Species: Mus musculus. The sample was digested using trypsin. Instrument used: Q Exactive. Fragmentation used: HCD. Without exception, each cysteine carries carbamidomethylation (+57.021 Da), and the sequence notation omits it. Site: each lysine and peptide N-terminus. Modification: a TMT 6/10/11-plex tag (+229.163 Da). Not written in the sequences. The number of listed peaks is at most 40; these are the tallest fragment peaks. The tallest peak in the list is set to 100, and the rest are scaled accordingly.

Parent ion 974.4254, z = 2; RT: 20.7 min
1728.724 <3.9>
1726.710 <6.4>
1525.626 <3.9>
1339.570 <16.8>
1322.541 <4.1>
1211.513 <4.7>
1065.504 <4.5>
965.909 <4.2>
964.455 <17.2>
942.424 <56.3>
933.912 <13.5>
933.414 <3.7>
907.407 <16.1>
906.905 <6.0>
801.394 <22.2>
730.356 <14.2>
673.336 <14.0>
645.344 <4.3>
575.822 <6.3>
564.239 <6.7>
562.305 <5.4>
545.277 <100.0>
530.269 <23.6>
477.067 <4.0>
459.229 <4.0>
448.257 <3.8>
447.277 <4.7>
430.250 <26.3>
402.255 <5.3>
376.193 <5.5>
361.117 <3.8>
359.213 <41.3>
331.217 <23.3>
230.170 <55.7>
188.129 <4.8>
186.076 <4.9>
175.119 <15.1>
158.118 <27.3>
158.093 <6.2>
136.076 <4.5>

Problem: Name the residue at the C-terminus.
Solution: R, that is, arginine.

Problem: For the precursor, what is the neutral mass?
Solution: Mass (neutral) 1946.836 Da, computed as (m/z − 1.00728) × 2.

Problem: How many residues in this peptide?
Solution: 15 residues in total.

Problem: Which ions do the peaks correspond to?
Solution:
136.076 → immonium Y
158.093 → y1-NH3
175.119 → y1
230.170 → intact tag
331.217 → a1
359.213 → b1
361.117 → internal CEA
376.193 → y3
402.255 → a2
430.250 → b2
459.229 → y4-CH4SO
530.269 → y5-CH4SO
545.277 → b3
645.344 → a4
673.336 → b4
730.356 → b5
801.394 → b6
942.424 → precursor-CH4SO(2+)
964.455 → b7
965.909 → precursor-NH3(2+)
1065.504 → b8
1211.513 → y11-CH4SO
1339.570 → y12-CH4SO
1525.626 → y14-CH4SO

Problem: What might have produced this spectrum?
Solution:
1. EADQGAYTCEAM(+15.99)NSR | 99%

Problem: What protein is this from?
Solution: Basement membrane-specific heparan sulfate proteoglycan core protein (Hspg2, Q05793), residues 471 to 485.

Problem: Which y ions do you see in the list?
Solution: y1 and y3.

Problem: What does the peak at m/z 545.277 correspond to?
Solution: m/z 545.277 is due to b3, that is, the first 3 residues (EAD), charge 1+.

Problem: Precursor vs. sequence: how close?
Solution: The calculated value is m/z 974.4223, and the resulting error is +3.1 ppm.